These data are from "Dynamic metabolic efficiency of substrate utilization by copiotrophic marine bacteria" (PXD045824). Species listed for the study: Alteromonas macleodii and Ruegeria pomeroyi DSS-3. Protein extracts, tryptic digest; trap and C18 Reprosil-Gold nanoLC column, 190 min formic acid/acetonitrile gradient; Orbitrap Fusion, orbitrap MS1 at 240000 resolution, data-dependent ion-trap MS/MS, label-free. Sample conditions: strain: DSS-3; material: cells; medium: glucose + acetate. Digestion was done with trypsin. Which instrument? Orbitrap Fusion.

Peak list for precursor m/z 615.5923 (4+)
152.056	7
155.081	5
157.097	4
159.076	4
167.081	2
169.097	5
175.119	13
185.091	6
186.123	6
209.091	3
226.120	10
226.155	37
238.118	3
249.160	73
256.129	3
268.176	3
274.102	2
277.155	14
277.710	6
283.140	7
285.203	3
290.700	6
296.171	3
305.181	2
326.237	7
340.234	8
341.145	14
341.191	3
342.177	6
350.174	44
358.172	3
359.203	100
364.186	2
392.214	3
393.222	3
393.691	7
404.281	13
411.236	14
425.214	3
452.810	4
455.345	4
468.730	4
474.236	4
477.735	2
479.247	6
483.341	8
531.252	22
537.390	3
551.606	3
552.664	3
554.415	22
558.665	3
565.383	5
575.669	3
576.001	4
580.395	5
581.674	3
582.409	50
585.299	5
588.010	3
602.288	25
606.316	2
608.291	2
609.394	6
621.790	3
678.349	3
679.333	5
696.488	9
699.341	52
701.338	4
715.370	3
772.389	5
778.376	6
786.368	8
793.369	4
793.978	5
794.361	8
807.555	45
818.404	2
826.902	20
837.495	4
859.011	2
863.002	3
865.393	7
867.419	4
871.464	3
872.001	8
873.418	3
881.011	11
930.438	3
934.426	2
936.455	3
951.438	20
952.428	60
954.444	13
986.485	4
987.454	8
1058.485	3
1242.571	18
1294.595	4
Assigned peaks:
* 175.119 = y1
* 359.203 = y3
* 474.236 = y4
* 531.252 = y5
* 602.288 = y6
* 699.341 = y7
* 350.174 = y7^2+
* 786.368 = y8
* 393.691 = y8^2+
* 987.454 = y11
* 1058.485 = y12
* 1242.571 = y14
* 621.790 = y14^2+
* 778.376 = y18^2+
* 826.902 = y19^2+
* 551.606 = y19^3+
* 285.203 = b2
* 483.341 = b4
* 582.409 = b5
* 340.234 = b6^2+
* 807.555 = b7
* 404.281 = b7^2+
* 452.810 = b8^2+
* 609.394 = b12^2+
* 793.978 = b17^2+
* 837.495 = b18^2+
* 558.665 = b18^3+
* 881.011 = b19^2+
* 341.191 = y3-18
* 342.177 = y3-17
* 268.176 = b2-17
* 565.383 = b5-17
* 872.001 = b19-18^2+
* 455.345 = a4
* 554.415 = a5
* 155.081 = internal PG
* 157.097 = internal PS-28
* 159.076 = internal SA
* 167.081 = internal PS-18
* 169.097 = internal PA
* 185.091 = internal PS
* 186.123 = internal GK
* 226.120 = internal PGA
* 226.155 = internal PK
* 238.118 = internal PSA-18
* 256.129 = internal PSA
* 283.140 = internal PGAG
* 341.145 = internal PAGD
* 411.236 = internal PGAGK
Peptide: KRVVVPKPGAGKPSAGGSSPAGDPSR
Confidence in the match: 99%
PTMs: none | Monoisotopic mass: 2458.3405 Da | Precursor mass error: -0.1 ppm | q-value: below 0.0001 | Stretches of unproven order: K1-R2, G9-K12, P13-S14, P24-S25